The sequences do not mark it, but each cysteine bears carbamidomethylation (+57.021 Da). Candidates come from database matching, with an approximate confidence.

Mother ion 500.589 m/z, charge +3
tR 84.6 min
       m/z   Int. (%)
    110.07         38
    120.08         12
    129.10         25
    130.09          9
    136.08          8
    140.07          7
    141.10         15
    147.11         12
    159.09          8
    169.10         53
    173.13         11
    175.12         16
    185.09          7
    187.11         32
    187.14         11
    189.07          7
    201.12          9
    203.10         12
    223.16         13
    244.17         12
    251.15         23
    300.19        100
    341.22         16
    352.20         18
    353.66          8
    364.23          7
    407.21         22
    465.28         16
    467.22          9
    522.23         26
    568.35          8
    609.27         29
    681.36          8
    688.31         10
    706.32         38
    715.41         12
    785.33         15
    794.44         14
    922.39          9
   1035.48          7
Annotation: 175.12 [y1 +R] | 407.21 [y3 +MT] | 522.23 [y4 +D] | 609.27 [y5 +S] | 706.32 [y6 +P] | 353.66 [y6++] | 922.39 [y8 +TD] | 1035.48 [y9 +I] | 465.28 [b4] | 794.44 [b7 +ITD] | 688.31 [y6-H2O] | 187.14 [a2] | 352.20 [int TLH] | 364.23 [int LHI] | 467.22 [int HITD] | 110.07 [immonium H]
Candidate: ITLHITDPSDMTR
Match probability: 98%
Modified residues: none; Molecular formula: C63H106N18O22S; Theoretical neutral mass: 1498.7450 Da; Matched intensity: 39%; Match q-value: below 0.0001; From protein: Zinc finger protein ZPR1 (Zpr1, Q62384); Residues: 311-323; Taxon: Mus musculus; Observed mass: 1498.745 Da; Residues whose order the peaks leave open: I1-H4, T6-D7, M11-T12

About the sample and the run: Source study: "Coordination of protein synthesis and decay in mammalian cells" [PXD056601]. In terms of species, the sample is from Mus musculus. For digestion, trypsin was used. These are HCD spectra acquired on Orbitrap Exploris 480.